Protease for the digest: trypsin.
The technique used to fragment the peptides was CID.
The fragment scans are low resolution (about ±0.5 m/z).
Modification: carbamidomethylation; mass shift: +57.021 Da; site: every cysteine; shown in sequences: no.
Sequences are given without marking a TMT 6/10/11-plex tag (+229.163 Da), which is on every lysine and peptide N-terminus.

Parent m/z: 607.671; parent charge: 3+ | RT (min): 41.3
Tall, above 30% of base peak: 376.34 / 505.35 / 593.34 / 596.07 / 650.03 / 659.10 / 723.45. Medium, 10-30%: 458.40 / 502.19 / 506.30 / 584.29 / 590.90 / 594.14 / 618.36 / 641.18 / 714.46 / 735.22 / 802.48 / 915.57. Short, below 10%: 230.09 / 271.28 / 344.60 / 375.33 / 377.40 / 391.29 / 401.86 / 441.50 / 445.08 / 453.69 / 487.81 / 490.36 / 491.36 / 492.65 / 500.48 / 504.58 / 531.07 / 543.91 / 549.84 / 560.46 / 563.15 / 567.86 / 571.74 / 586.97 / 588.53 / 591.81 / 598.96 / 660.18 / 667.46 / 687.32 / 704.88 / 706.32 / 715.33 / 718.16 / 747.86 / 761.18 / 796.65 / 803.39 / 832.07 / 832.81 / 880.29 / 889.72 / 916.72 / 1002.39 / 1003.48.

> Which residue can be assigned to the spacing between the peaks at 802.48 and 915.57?
Taking the difference yields 113.09, in agreement with leucine or isoleucine (L/I), residue mass 113.08.

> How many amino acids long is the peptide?
Residues: 12.

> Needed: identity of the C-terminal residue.
Lysine, written K.

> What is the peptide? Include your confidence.
* DQLTDLSNSLEK - 99%

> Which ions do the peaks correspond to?
376.34 y1, 377.40 y1+i, 458.40 b6^2, 505.35 y2, 506.30 y2+i, 567.86 y8^2, 593.34 b9-H2O^2, 618.36 y3 or y9^2, 650.03 b10-H2O^2, 659.10 b10^2, 714.46 b11-H2O^2, 723.45 b11^2, 802.48 b5, 915.57 b6, 916.72 b6+i